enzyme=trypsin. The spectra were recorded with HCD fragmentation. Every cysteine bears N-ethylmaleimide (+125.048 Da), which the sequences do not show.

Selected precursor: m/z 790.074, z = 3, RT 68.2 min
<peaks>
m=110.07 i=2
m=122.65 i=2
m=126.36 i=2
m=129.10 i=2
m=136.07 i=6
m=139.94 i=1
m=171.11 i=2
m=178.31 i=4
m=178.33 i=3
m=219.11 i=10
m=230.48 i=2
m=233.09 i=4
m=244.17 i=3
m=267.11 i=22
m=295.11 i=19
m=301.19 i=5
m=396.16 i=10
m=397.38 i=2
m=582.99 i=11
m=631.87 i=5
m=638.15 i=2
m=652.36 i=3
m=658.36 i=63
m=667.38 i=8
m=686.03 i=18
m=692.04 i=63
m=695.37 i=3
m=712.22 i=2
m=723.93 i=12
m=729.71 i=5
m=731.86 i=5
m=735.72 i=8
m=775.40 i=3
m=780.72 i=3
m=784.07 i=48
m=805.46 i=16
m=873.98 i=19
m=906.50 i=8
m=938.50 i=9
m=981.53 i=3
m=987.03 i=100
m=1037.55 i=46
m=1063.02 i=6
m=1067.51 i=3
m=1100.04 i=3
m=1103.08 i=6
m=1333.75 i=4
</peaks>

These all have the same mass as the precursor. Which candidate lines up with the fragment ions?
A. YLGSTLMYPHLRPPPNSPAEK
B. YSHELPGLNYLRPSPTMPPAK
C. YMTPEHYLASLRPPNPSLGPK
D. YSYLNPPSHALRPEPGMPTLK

C; YMTPEHYLASLRPPNPSLGPK. Match counts for b and y ions: 1 for A, 1 for B, 17 for C and 1 for D.

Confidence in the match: very strong
Interpreted peaks: 244.17 y2+, 301.19 y3+, 906.50 y9+, 631.87 y12++, 1333.75 y13+, 667.38 y13++, 723.93 y14++, 805.46 y15++, 873.98 y16++, 938.50 y17++, 987.03 y18++, 658.36 y18+++, 1037.55 y19++, 692.04 y19+++, 1103.08 y20++, 295.11 b2+, 396.16 b3+, 731.86 b12++, 1063.02 b19++, 129.10 y1-H2O+, 695.37 y7-NH3+, 267.11 a2+, 784.07 precursor-H2O+++, 171.11 internal LG, 233.09 internal MT, 110.07 imm(H), 136.07 imm(Y)